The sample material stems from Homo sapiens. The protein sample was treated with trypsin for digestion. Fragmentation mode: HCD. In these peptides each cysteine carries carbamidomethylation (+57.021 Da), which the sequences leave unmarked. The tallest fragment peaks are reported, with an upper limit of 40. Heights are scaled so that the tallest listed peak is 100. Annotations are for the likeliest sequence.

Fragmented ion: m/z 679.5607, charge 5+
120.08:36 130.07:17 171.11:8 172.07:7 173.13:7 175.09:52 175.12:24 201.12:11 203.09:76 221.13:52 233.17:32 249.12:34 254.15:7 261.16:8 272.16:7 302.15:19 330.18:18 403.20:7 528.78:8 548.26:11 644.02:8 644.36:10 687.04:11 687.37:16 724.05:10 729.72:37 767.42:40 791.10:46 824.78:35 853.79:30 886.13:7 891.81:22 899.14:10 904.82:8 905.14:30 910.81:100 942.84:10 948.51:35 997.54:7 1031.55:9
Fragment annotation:
| m/z | ion |
|---|---|
| 175.12 | y1 |
| 528.78 | y8++ |
| 644.02 | y15+++ |
| 687.04 | y16+++ |
| 729.72 | y17+++ |
| 767.42 | y18+++ |
| 791.10 | y19+++ |
| 824.78 | y20+++ |
| 853.79 | y21+++ |
| 891.81 | y22+++ |
| 910.81 | y23+++ |
| 948.51 | y24+++ |
| 997.54 | y25+++ |
| 203.09 | b2 |
| 302.15 | b3 |
| 403.20 | b4 |
| 905.14 | b24+++ |
| 175.09 | a2 |
| 171.11 | int(AV) |
| 172.07 | int(GN) |
| 173.13 | int(VT-CO) |
| 201.12 | int(VT) |
| 221.13 | int(TF-CO) |
| 233.17 | int(FI-CO) |
| 249.12 | int(TF) |
| 254.15 | int(AVT-H2O) |
| 261.16 | int(FI) |
| 272.16 | int(AVT) |
| 120.08 | imm. F |
| 644.36 | y15+++ isotope |
| 687.37 | y16+++ isotope |
Match: MAVTFIGNSTAIQELFKRISEQFTAMFRR with an M+1 precursor, 0.90
Modified residues: none
Monoisotopic mass: 3391.7533 Da
Share of listed intensity explained: 89%
Cleavages seen: 16 of 28
Source protein: Tubulin beta chain (TUBB, P07437)